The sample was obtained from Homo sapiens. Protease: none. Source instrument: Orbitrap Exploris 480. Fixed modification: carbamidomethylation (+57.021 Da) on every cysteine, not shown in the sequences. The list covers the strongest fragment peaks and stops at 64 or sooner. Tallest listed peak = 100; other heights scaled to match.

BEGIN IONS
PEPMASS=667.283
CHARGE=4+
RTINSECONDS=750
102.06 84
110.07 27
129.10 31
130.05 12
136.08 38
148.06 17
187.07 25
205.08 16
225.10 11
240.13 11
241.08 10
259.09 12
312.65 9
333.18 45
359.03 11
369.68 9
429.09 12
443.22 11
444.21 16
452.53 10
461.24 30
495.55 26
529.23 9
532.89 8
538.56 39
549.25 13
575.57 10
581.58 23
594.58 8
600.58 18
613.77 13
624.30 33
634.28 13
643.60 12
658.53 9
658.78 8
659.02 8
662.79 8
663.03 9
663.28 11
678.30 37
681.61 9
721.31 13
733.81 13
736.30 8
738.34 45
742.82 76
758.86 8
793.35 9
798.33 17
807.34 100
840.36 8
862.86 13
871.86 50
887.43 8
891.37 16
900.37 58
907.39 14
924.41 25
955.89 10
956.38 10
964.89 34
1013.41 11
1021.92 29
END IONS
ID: HSEKSQREDEEEEEGENYQKGE
ID confidence: high
Chemical formula: C106H160N32O49; Explained intensity: 86%; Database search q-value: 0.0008; From protein: Secretogranin-1 (CHGB, P05060); Taxon: Homo sapiens; Neutral mass: 2665.103 Da
Identified fragments: b13²⁺ at 807.34, immonium E at 102.06, b12²⁺ at 742.82, b15²⁺ at 900.37, b14²⁺ at 871.86, y6 at 738.34, y3 at 333.18, b13³⁺ at 538.56, immonium Y at 136.08, b11²⁺ at 678.30, b16²⁺ at 964.89, y5 at 624.30, y4 at 461.24, b17²⁺ at 1021.92, immonium H at 110.07, b12³⁺ at 495.55, y2-H2O at 187.07, y8 at 924.41, b14³⁺ at 581.58, b15³⁺ at 600.58, y1 at 148.06, b13-H2O²⁺ at 798.33, y4-NH3 at 444.21, b15-H2O²⁺ at 891.37, y2 at 205.08, y8-NH3 at 907.39, b12-H2O²⁺ at 733.81, y6-NH3 at 721.31, b9²⁺ at 549.25, b10²⁺ at 613.77, b14-H2O²⁺ at 862.86, y1-H2O at 130.05, int(EE) at 259.09, b16³⁺ at 643.60, b17-NH3²⁺ at 1013.41, parent-NH3⁴⁺+i at 663.28, b2 at 225.10, b16-H2O²⁺ at 955.89, int(EE-H2O) at 241.08, b16-NH3²⁺ at 956.38, b11³⁺ at 452.53, y6²⁺ at 369.68, y5²⁺ at 312.65, b17³⁺ at 681.61, parent-NH3⁴⁺ at 663.03, b21³⁺ at 840.36, parent-H2O⁴⁺ at 662.79